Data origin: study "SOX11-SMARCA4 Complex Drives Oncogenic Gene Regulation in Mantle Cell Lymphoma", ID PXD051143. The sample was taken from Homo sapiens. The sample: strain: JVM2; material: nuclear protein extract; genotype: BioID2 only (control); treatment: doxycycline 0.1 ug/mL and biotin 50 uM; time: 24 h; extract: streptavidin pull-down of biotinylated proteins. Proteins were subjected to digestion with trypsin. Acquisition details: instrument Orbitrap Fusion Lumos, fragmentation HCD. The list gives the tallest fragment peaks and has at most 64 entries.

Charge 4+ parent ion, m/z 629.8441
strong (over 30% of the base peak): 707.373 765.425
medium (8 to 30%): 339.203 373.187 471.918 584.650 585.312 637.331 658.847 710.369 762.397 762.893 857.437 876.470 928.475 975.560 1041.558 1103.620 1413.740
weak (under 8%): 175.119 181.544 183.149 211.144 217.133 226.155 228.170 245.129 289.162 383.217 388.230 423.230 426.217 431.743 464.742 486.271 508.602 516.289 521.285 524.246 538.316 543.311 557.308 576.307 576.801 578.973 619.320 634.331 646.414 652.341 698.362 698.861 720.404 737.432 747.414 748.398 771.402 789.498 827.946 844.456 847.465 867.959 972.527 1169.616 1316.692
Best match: KPPNQSLPLQPFQLAFGHQVNR
P(correct): 99%
Modified residues: none | Elemental formula: C115H178N34O30 | Source protein: Mitotic deacetylase-associated SANT domain protein (MIDEAS, Q6PJG2) | Residues: 206-227 | Species: Homo sapiens | Observed mass: 2515.347 Da
Peak identities: y12++ at 707.373, b7+ at 765.425, b9+ at 975.560, y13-NH3++ at 762.893, y8+ at 928.475, y12+++ at 471.918, y7+ at 857.437, y6+ at 710.369, internal PLQ at 339.203, y15++ at 876.470, internal PPNQSL at 637.331, internal QPF at 373.187, y9+ at 1041.558, b10+ at 1103.620, y11++ at 658.847, y15+++ at 584.650, y12+ at 1413.740, y10++ at 585.312, y10+ at 1169.616, internal LP at 211.144, b6+ at 652.341, internal LP-CO at 183.149, b8++ at 431.743, y13++ at 771.402, y10-NH3++ at 576.801, internal PF-CO at 217.133, y12-NH3++ at 698.861, internal PF at 245.129, y4+ at 516.289, b7-H2O+ at 747.414, y9++ at 521.285, b8-NH3++ at 423.230, y15-NH3++ at 867.959, internal PFQLA at 557.308, b2+ at 226.155, internal LQPF at 486.271, y11+ at 1316.692, b6-H2O+ at 634.331, internal PPNQS at 524.246, y8++ at 464.742, a7+ at 737.432, y3+ at 388.230, y14++ at 827.946, y1+ at 175.119, b10-H2O++ at 543.311, y2+ at 289.162, b7++ at 383.217, b7-NH3+ at 748.398